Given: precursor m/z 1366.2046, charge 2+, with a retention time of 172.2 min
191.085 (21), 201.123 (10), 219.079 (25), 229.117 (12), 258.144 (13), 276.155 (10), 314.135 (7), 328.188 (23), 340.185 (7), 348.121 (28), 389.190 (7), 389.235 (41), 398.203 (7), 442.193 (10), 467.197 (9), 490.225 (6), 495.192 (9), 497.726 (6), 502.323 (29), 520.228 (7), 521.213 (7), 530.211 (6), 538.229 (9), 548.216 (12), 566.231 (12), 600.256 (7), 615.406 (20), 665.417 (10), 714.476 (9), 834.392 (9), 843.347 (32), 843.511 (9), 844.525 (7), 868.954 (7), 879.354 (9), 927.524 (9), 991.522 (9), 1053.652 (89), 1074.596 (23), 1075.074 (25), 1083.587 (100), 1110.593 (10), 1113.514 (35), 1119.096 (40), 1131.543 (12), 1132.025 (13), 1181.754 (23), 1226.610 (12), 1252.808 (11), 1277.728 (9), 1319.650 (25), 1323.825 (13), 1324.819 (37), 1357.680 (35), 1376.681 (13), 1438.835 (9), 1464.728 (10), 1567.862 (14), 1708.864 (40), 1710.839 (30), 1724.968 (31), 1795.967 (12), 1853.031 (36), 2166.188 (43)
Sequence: SMEFAPSEGAGTQDAAKPLEVLLLEK
Confidence: very high
Alternatives: -
Chemical formula: C120H195N29O41S
Mass error: +5.9 ppm
Protein match: Homeobox protein cut-like 1 (CUX1, P39880)
Residues: 363-388
Neutral mass: 2730.395 Da
Stretches of unproven order: S1-M2, P6-E8, G9-A10, G11-Q13, P18-L19, E25-K26
Ions assigned:
y2: 276.155
y3: 389.235
y4: 502.323
y5: 615.406
y6: 714.476
y7: 843.511
y9: 1053.652
y10: 1181.754
y11: 1252.808
y12: 1323.825
y13: 1438.835
y16: 1724.968
y18: 1853.031
y21: 2166.188
y21^2+: 1083.587
y22^2+: 1119.096
b2: 219.079
b3: 348.121
b4: 495.192
b5: 566.231
b8: 879.354
y2-H2O: 258.144
y21-H2O^2+: 1074.596
y21-NH3^2+: 1075.074
y22-NH3^2+: 1110.593
b5-H2O: 548.216
a2: 191.085
a4: 467.197
a5: 538.229
parent-NH3^2+: 1357.680
int EV-CO: 201.123
int EV: 229.117
int PSE: 314.135
int PLE: 340.185
int PSEGA: 442.193

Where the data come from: Sample from Homo sapiens. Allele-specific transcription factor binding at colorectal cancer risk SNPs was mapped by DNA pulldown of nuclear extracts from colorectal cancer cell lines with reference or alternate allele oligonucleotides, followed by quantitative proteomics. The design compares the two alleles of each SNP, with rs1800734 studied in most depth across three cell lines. The sample: strain: LoVo. The proteins underwent trypsin digestion. The spectra were recorded with HCD fragmentation.